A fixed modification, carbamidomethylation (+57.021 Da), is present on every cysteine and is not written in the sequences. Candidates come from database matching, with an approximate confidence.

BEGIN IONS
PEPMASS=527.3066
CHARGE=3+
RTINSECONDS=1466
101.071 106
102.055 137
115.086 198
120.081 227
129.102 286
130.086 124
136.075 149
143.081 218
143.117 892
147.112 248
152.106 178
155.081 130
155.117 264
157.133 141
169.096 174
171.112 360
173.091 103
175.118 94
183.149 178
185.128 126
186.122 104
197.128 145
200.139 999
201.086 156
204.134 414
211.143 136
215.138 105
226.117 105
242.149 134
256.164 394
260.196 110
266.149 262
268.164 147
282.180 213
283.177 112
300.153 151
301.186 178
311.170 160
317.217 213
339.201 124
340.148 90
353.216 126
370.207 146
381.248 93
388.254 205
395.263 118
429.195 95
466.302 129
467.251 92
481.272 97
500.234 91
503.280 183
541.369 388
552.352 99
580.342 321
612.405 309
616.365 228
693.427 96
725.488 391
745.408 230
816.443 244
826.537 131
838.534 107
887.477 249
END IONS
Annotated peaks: 147.112 [y1] | 204.134 [y2] | 317.217 [y3] | 388.254 [y4] | 503.280 [y5] | 616.365 [y6] | 745.408 [y7] | 816.443 [y8] | 887.477 [y9] | 171.112 [b2] | 242.149 [b3] | 370.207 [b5] | 580.342 [b7] | 693.427 [b8] | 129.102 [y1-H2O] | 130.086 [y1-NH3] | 186.122 [y2-H2O] | 143.117 [a2] | 552.352 [a7] | 226.117 [internal AGP] | 256.164 [internal LAA] | 268.164 [internal GPL] | 300.153 [internal LDA] | 339.201 [internal AGPL] | 381.248 [internal GPLL] | 395.263 [internal PLLA] | 429.195 [internal AELD] | 466.302 [internal PLLAA] | 102.055 [immonium E]
Suggested sequence: VAAAGPLLAAELDALGK
Match confidence: 99%
Elemental formula: C71H122N18O22; Theoretical neutral mass: 1578.8981 Da; Error: -0.1 ppm; Share of listed intensity explained: 48%; Backbone bonds with an ion: 13 of 16; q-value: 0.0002; Measured neutral mass: 1578.898 Da

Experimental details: Proteins were cut into peptides with trypsin. Mass spectrometer Q Exactive HF, fragmentation HCD.